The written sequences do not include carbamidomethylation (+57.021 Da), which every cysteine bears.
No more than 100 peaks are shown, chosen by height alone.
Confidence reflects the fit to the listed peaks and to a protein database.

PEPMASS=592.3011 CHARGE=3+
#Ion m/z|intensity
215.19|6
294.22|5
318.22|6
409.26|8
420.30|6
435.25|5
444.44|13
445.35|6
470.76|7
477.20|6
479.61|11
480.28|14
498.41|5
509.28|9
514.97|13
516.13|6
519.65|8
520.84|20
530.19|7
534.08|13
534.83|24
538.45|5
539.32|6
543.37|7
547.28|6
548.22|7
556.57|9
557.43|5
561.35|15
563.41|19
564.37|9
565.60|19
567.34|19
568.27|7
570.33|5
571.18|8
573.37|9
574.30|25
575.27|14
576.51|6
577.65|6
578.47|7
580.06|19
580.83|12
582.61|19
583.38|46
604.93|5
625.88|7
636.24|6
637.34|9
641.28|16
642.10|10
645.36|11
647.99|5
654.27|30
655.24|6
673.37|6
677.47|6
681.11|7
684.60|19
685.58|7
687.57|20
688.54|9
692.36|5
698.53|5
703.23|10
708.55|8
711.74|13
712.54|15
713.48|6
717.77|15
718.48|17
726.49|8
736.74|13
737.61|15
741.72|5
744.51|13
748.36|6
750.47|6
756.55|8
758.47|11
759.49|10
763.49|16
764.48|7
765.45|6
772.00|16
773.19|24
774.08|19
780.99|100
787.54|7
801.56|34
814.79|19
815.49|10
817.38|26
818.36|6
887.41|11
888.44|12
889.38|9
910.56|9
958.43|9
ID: LTPDAFIEAYSYTGVK
Posterior probability: 99%
Modifications: none
Formula: C83H123N17O26
Monoisotopic mass: 1773.8825 Da
Residues the ladder does not order: L1-T2, P3-F6, Y12-T13, G14-V15
Explained peaks: 215.19 -> b2, 444.44 -> b8 2+, 509.28 -> y9 2+, 561.35 -> b10 2+, 567.34 -> y5, 568.27 -> y5 M+1, 637.34 -> y6-NH3, 645.36 -> b6, 654.27 -> y6, 655.24 -> y6 M+1, 736.74 -> b13 2+, 758.47 -> b7, 780.99 -> y14 2+, 814.79 -> b15 2+, 817.38 -> y7, 818.36 -> y7 M+1, 887.41 -> b8, 888.44 -> y8, 958.43 -> b9

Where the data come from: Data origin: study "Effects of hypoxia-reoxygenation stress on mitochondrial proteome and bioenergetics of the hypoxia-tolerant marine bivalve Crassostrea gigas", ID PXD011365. Sample from Magallana gigas. The sample: material: gill mitochondria; extract: phosphoprotein-enriched mitochondrial proteins. Proteins were proteolysed with trypsin. Fragment masses are of low resolution, good to about 0.5 m/z.